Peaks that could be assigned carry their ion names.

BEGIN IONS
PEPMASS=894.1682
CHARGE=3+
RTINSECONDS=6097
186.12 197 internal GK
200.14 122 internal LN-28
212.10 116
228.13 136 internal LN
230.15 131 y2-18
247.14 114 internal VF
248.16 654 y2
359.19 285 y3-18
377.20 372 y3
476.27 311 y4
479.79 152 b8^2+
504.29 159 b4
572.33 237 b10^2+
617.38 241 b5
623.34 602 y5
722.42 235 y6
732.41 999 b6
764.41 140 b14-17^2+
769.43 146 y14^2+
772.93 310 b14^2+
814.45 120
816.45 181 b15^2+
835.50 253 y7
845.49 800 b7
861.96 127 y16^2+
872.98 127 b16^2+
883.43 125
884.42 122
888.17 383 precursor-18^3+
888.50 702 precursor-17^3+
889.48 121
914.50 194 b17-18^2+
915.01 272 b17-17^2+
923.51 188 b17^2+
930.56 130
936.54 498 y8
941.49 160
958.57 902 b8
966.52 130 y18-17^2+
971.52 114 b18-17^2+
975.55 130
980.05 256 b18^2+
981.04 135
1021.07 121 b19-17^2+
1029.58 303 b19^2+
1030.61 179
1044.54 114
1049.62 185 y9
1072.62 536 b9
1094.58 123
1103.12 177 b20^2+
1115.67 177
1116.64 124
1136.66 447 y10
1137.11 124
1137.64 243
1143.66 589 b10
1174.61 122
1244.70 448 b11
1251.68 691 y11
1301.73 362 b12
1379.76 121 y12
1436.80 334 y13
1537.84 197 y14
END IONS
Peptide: RSFLLDLLNATGKDSLTLVFVETK
Est. probability: 0.99
Not ruled out: none in contention
Modified residues: none | Chemical formula: C122H202N30O37 | Theoretical neutral mass: 2679.4847 Da | Bond coverage: 19 of 23 | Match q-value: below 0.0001 | Neutral mass: 2679.483 Da | Stretches of unproven order: R1-L4, T23-K24

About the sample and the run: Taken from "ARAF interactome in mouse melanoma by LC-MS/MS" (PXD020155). The sample comes from Mus musculus. Conditions of this sample: strain: NRAS-mutated mouse melanoma cells; material: cultured melanoma cells; medium: HAM F-12 with 10% fetal bovine serum; extract: anti-ARAF immunoprecipitation, on-bead tryptic digest. Protease for the digest: trypsin. These are HCD spectra acquired on Q Exactive HF-X.